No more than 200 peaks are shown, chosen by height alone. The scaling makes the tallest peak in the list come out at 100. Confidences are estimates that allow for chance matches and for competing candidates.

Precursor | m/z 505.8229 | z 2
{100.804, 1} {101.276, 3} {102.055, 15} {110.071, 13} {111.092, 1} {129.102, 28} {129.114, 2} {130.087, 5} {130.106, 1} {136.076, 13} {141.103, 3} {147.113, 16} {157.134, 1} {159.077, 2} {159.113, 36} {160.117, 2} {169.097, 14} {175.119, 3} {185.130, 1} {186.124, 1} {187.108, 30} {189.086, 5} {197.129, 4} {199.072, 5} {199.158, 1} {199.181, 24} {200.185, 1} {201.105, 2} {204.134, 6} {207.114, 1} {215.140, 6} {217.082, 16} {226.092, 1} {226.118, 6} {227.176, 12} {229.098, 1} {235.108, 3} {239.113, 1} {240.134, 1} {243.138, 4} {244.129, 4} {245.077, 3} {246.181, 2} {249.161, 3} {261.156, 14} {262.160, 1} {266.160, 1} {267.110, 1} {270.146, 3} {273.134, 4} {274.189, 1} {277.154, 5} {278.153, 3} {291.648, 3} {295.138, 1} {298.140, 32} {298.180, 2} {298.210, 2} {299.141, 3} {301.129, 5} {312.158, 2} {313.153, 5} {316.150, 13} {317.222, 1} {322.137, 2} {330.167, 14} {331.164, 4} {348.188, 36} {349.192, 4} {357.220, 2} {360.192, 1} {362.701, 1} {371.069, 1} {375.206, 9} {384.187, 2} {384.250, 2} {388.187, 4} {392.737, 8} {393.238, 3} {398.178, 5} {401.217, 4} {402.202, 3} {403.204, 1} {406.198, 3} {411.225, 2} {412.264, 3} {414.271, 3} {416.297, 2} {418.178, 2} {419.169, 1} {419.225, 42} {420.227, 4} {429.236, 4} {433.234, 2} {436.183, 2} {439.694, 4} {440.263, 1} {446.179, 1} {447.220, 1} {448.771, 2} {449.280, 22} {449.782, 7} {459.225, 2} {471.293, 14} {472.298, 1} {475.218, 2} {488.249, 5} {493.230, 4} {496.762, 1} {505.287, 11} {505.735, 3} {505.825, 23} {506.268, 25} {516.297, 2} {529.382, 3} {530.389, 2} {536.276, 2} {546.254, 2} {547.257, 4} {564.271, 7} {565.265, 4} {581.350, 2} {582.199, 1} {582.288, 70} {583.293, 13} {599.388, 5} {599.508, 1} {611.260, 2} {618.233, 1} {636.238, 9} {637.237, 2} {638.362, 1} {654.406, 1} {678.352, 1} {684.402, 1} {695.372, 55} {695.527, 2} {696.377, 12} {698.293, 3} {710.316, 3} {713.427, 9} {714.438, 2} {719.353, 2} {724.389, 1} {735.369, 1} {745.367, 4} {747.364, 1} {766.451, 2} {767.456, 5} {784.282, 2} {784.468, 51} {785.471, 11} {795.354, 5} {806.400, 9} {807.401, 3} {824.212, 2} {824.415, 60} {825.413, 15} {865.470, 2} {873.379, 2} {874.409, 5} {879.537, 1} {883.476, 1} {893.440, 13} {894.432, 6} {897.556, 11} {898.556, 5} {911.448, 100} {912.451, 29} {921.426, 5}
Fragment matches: 129.10 y1-H2O, 130.09 y1-NH3, 130.11 y1-H2O iso1, 147.11 y1, 186.12 y2-H2O, 187.11 y2-NH3, 199.18 a2, 200.19 a2 iso1, 204.13 y2, 227.18 b2, 298.21 b3, 317.22 y3, 357.22 y7²⁺, 392.74 y8²⁺, 393.24 y8²⁺ iso1, 414.27 y4, 449.28 y9²⁺, 449.78 y9²⁺ iso1, 471.29 y5, 472.30 y5 iso1, 505.83 prec²⁺, 599.39 y6, 713.43 y7, 784.47 y8, 785.47 y8 iso1, 897.56 y9, 898.56 y9 iso1
Best candidate: ILANKGPLGK
Match probability: 0.99
Alternatives: n/a
PTMs: none
Formula: C46H83N13O12
Calculated mass: 1009.6284 Da
Error: +2.8 ppm
Matched intensity: 24%
Backbone bonds with an ion: 9 of 9
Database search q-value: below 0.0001
From protein: 8-amino-7-oxononanoate synthase (Celly_2722, F0RAH6)
Location: 8-17
Organism: Cellulophaga lytica
Apparently also in the isolation window: VSELYASNK/2 at m/z 505.76, with 261.16 y2, 316.15 b3, 348.19 y3, 419.23 y4, 429.24 b4, 582.29 y5, 695.37 y6, 824.42 y7, 911.45 y8

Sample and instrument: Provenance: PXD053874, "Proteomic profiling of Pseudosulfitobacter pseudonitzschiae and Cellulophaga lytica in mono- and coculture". Species in the dataset: Cellulophaga lytica and Pseudosulfitobacter pseudonitzschiae. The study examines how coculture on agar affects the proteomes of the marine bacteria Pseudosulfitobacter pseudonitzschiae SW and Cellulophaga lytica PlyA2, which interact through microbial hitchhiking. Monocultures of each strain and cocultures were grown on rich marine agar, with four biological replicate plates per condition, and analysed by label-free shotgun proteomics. Sample details: material: cells from agar colonies; medium: RMAR agar (1.2% agar). Peptides were generated by digestion with trypsin. Instrument: Orbitrap Exploris 480; fragmentation: HCD.